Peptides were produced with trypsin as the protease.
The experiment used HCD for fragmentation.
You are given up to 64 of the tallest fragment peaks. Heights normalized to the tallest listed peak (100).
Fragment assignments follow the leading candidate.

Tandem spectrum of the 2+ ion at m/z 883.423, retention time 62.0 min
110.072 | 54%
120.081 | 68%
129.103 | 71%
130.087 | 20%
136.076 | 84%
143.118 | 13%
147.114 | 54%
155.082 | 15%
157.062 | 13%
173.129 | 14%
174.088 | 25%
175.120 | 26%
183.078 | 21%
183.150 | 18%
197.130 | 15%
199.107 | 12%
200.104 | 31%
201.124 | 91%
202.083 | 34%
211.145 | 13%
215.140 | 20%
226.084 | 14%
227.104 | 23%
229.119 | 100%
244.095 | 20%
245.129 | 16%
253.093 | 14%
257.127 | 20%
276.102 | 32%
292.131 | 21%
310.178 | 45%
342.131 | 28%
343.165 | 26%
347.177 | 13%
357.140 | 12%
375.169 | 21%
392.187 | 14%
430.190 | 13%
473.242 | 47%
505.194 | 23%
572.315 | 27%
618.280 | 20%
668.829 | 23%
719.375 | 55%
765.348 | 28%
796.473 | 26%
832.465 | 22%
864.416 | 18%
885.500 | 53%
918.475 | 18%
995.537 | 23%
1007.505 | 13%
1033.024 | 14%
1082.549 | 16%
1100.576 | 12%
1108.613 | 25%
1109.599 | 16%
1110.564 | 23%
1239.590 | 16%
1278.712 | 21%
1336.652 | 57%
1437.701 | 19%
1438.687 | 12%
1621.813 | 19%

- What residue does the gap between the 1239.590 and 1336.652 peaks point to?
  The residue matching the gap of 97.062 is proline (P), residue mass 97.053.

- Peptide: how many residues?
  14 amino acid residues.

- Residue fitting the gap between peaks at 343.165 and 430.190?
  The residue mass of serine (S) is 87.032, which matches the gap of 87.025.

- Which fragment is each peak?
  120.081 imm(F), 129.103 y1-18, 130.087 y1-17, 136.076 imm(Y), 147.114 y1, 174.088 internal-NS-28, 199.107 internal-PE-28, 201.124 a2, 202.083 internal-NS, 226.084 internal-EN-18, 227.104 internal-PE, 229.119 b2, 244.095 internal-EN, 310.178 y2, 342.131 internal-PED, 343.165 b3, 392.187 internal-DYI, 430.190 b4, 473.242 y3, 505.194 internal-PEDY, 572.315 y4, 618.280 internal-PEDYI, 668.829 y10^2, 719.375 y5, 765.348 internal-PEDYIF, 832.465 y6, 995.537 y7, 1110.564 y8, 1239.590 y9, 1336.652 y10

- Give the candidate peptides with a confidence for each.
  1) VENSPEDYIFVYYK (confidence 99%)